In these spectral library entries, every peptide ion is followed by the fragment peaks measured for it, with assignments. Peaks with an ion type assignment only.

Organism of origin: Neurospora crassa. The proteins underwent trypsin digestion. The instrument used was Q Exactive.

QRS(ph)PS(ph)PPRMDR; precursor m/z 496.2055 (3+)
-----
386.20[999] (y6++)
175.12[813] (y1+)
469.24[516] (y8-H3PO4++)
657.32[345] (y5-NH3+)
354.19[262] (b3-H3PO4+)
112.09[257] (Imm-R-NH3)
268.14[189] (b2-NH3+)
377.69[179] (y6-NH3++)
267.16[156] (b2-H2O+)
420.71[136] (y7-H3PO4++)
285.17[134] (b2+)
377.20[134] (y6-H2O++)
597.28[125] (int PPRMD)
435.14[117] (b3-NH3+)
337.67[117] (y5++)
421.19[92] (y3+)
754.37[44] (y6-NH3+)
158.09[40] (y1-NH3+)
-----
Conf.: 99%

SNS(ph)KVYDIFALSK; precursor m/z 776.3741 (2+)
-----
120.08[999] (Imm-F)
129.10[928] (y1-H2O+)
136.08[471] (Imm-Y)
234.15[407] (y2+)
147.11[345] (y1+)
956.51[271] (y8+)
130.09[202] (y1-NH3+)
1055.58[161] (y9+)
347.23[149] (y3+)
216.13[149] (y2-H2O+)
418.27[138] (y4+)
498.27[136] (b5-H3PO4+)
184.07[128] (b2-H2O+)
565.34[120] (y5+)
202.08[117] (b2+)
271.10[116] (b3-H3PO4+)
626.85[91] (y11-H3PO4++)
399.20[80] (b4-H3PO4+)
678.41[76] (y6+)
793.44[76] (y7+)
-----
Conf.: 85%
Close rivals: S(ph)NSKVYDIFALSK, probability 15%

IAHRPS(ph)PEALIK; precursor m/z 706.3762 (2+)
-----
129.10[999] (y1-H2O+)
147.11[823] (y1+)
471.25[540] (b9-H3PO4++)
130.09[529] (y1-NH3+)
644.37[520] (b6-H3PO4+)
520.24[486] (b9++)
478.29[471] (b4+)
110.07[425] (Imm-H)
254.16[413] (int RP)
260.20[412] (y2+)
102.06[316] (Imm-E)
657.39[308] (parent-H3PO4++)
484.72[258] (b8++)
941.50[217] (b9-H3PO4+)
527.79[213] (b10-H3PO4++)
1054.58[200] (b10-H3PO4+)
1039.48[195] (b9+)
670.41[168] (y6+)
157.13[165] (a2+)
201.09[153] (int EA)
298.14[153] (int PEA)
373.28[126] (y3+)
435.73[126] (b8-H3PO4++)
242.19[121] (y2-H2O+)
322.19[116] (b3+)
870.46[116] (b8-H3PO4+)
444.32[113] (y4+)
173.09[105] (int EA-CO)
185.13[104] (b2+)
836.49[102] (y8-H3PO4+)
576.78[102] (b10++)
-----
Conf.: 99%

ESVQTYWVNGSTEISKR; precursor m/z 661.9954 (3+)
-----
159.09[999] (Imm-W)
175.12[715] (y1+)
991.52[704] (y9+)
136.08[529] (Imm-Y)
101.07[411] (Imm-Q)
877.47[394] (y8+)
199.07[372] (b2-H2O+)
1090.59[350] (y10+)
102.06[263] (a1+)
217.08[261] (b2+)
189.09[243] (a2+)
733.42[222] (y6+)
298.14[210] (b3-H2O+)
390.25[204] (y3+)
503.33[204] (y4+)
974.49[177] (y9-NH3+)
496.26[149] (y9++)
-----
Conf.: 99%